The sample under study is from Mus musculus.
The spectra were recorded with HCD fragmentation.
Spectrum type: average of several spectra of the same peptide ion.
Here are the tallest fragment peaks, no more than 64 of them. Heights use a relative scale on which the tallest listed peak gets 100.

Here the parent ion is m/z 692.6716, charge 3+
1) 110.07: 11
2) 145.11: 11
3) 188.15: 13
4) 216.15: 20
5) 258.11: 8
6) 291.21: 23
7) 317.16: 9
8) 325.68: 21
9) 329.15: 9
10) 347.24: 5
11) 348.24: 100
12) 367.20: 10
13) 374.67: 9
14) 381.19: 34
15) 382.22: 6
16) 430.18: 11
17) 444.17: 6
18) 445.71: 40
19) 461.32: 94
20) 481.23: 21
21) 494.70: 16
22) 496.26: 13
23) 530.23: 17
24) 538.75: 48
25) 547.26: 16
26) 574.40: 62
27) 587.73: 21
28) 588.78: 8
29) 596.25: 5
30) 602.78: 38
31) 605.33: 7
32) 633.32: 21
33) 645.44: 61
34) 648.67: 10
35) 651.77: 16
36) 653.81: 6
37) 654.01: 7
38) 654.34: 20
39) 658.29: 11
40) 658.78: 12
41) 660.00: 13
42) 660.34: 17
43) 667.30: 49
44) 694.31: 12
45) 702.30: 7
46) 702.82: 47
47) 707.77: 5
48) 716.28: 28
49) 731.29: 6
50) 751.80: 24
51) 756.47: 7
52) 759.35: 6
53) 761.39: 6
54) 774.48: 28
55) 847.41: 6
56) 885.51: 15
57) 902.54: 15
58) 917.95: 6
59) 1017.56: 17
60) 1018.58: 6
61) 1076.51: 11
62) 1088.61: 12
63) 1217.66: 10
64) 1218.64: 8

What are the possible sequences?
{"[iTRAQ4plex]-APS[Phospho]NHQEADQEALLGK[iTRAQ4plex]": "99%"}

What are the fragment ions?
110.07 [immonium H]; 145.11 [whole tag]; 188.15 [a1]; 216.15 [b1]; 258.11 [int(QE)]; 291.21 [y1]; 317.16 [b5-H3PO4²⁺]; 329.15 [int(QEA)]; 348.24 [y2]; 381.19 [b6-H3PO4²⁺]; 382.22 [b3-H3PO4]; 430.18 [b6²⁺]; 444.17 [int(QEAD)]; 445.71 [b7-H3PO4²⁺]; 461.32 [y3]; 481.23 [b8-H3PO4²⁺]; 494.70 [b7²⁺]; 496.26 [b4-H3PO4]; 530.23 [b8²⁺]; 538.75 [b9-H3PO4²⁺]; 574.40 [y4]; 587.73 [b9²⁺]; 602.78 [b10-H3PO4²⁺]; 633.32 [b5-H3PO4]; 645.44 [y5]; 651.77 [b10²⁺]; 660.00 [precursor-H3PO4³⁺]; 660.34 [precursor-H3PO4³⁺ iso1]; 667.30 [b11-H3PO4²⁺]; 702.82 [b12-H3PO4²⁺]; 707.77 [b11-NH3²⁺]; 716.28 [b11²⁺]; 731.29 [b5]; 751.80 [b12²⁺]; 756.47 [y6-H2O]; 759.35 [b13-H3PO4²⁺]; 761.39 [b6-H3PO4]; 774.48 [y6]; 885.51 [y7-NH3]; 902.54 [y7]; 1017.56 [y8]; 1088.61 [y9]; 1217.66 [y10]; 1218.64 [y10 iso1]